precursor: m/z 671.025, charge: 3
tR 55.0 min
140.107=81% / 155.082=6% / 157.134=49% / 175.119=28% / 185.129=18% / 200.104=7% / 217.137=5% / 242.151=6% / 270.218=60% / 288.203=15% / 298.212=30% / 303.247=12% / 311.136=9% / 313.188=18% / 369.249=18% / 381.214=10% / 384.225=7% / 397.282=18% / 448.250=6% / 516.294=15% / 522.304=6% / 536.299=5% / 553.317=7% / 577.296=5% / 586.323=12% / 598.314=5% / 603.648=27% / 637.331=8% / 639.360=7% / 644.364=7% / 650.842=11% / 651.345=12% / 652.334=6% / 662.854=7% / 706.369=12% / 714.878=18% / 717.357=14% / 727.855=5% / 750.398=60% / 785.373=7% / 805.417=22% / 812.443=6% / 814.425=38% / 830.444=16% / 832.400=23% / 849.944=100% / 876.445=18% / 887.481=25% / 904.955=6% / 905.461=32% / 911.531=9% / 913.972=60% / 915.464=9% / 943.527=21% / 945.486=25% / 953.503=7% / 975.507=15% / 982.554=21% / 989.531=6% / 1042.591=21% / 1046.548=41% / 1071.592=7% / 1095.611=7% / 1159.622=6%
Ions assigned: 157.134 is a2 | 175.119 is y1 | 185.129 is b2 | 200.104 is int. QA | 242.151 is int. LQ | 288.203 is y2 | 313.188 is b3 | 384.225 is b4 | 586.323 is y9++ | 650.842 is y10++ | 651.345 is y10++ M+1 | 706.369 is y11-NH3++ | 714.878 is y11++ | 750.398 is y12++ | 805.417 is y13-H2O++ | 814.425 is y13++ | 849.944 is y14++ | 905.461 is y15-NH3++ | 913.972 is y15++ | 953.503 is b9
Call: ALQAQAQELEELNRELR
How sure: 99%
Elemental formula: C84H143N27O30
Monoisotopic mass: 2010.0494 Da
Intensity explained: 44%
Backbone bonds with an ion: 10 of 16
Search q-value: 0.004
Organism: Homo sapiens
Order not shown by the fragments: A1-L2, E10-E15

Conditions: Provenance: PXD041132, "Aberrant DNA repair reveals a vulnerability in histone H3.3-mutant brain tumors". The sample is from Homo sapiens. Digested with trypsin. Instrument: Q Exactive HF; fragmentation: HCD.